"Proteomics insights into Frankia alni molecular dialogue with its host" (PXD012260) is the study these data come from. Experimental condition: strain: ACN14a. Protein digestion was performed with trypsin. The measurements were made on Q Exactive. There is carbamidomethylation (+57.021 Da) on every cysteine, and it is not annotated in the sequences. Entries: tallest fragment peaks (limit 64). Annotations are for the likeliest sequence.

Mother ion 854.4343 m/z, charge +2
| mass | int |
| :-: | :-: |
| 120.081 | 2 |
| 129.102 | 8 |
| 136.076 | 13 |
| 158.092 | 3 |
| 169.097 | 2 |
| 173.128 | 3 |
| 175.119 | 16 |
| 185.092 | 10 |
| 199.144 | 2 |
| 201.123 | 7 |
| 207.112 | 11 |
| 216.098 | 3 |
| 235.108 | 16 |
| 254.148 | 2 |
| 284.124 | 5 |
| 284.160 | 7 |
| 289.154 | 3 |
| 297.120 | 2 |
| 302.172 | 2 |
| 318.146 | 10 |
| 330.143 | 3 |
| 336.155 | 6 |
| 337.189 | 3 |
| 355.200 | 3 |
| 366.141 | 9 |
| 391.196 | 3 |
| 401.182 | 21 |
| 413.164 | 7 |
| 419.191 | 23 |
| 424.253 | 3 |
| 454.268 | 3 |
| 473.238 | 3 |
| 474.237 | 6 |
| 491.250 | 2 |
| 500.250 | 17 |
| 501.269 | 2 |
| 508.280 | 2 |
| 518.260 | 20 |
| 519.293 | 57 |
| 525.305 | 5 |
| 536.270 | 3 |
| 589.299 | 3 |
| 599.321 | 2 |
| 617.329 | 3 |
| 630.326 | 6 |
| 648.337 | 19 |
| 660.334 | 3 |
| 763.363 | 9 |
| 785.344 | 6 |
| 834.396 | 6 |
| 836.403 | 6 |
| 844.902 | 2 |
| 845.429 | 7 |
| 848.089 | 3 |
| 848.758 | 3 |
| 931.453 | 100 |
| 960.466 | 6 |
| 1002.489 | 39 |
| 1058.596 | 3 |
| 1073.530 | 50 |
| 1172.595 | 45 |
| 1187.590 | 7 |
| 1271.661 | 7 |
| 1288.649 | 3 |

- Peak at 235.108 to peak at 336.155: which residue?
  They sit 101.047 apart, and that matches threonine (T) (residue mass 101.048).

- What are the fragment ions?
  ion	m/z
y5	519.293
y6 +E	648.337
y7 +D	763.363
y8 +A	834.396
y9 +P	931.453
y10 +A	1002.489
y11 +A	1073.530
y12 +V	1172.595
y13 +V	1271.661
b2 +AY	235.108
b3 +T	336.155
b5 +TV	536.270
y1-H2O	129.102
y6-H2O	630.326
b3-H2O	318.146
b4-H2O	419.191
b5-H2O	518.260
b6-H2O	617.329
a2	207.112
a5	508.280
prec-H2O^2+	845.429
int(AP)	169.097
int(TV-CO)	173.128
int(VV)	199.144
int(TV)	201.123
int(PAD)	284.124
int(TTV-H2O)	284.160
int(TTV)	302.172
int(PADE)	413.164
immonium F	120.081
immonium Y	136.076

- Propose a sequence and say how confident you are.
  AYTTVVAAPADEPAGFK, probability 99%